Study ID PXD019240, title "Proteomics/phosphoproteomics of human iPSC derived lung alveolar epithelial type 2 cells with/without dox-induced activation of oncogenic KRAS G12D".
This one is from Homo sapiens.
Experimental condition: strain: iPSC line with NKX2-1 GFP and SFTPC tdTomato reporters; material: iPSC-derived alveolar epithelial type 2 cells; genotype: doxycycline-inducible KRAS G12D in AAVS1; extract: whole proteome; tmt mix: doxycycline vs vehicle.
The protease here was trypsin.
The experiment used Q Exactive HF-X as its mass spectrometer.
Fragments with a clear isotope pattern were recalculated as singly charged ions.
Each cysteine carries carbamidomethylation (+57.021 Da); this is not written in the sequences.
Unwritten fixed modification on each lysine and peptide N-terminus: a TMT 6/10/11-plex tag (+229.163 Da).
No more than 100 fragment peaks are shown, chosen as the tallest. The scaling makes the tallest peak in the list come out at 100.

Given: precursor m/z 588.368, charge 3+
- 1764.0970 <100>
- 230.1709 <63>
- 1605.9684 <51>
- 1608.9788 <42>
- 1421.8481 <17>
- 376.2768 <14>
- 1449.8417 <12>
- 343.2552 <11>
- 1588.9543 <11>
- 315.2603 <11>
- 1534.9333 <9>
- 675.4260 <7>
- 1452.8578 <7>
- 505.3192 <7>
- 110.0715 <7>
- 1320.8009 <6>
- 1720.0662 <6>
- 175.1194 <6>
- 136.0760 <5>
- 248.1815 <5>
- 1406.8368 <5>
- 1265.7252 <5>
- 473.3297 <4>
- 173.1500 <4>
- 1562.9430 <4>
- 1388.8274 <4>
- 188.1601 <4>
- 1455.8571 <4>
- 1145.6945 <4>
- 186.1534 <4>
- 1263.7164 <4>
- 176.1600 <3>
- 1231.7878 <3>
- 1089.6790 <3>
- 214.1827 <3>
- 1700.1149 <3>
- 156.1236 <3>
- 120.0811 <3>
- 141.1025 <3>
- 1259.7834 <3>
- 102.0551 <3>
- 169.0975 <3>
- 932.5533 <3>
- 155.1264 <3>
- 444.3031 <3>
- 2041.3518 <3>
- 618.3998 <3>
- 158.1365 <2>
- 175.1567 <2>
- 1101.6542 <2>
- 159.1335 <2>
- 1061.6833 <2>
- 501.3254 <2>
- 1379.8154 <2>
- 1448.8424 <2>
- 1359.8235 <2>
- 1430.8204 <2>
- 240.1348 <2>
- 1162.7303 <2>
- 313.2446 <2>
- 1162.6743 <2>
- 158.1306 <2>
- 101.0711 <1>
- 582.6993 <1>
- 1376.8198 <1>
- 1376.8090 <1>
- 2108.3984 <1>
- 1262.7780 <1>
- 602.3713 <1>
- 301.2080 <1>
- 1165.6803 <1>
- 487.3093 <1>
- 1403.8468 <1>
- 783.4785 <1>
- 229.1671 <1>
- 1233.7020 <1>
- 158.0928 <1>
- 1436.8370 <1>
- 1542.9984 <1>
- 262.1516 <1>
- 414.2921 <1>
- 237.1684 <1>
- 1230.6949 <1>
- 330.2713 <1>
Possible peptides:
- ITGTKEGIEK, fairly high, 90%
Modified residues: only the fixed ones
Calculated monoisotopic mass: 1762.0809 Da
Protein's organism: Homo sapiens
Observed mass: 1762.082 Da
Order not shown by the fragments: K5-E6
Peak identities: 376.2768: y1, 505.3192: y2, 618.3998: y3, 675.4260: y4, 1262.7780: y7, 343.2552: b1, 444.3031: b2, 501.3254: b3, 602.3713: b4, 1145.6945: b7, 487.3093: y2-18, 315.2603: a1, 473.3297: a3, 582.6993: prec-17^3, 102.0551: imm E, 230.1709: whole tag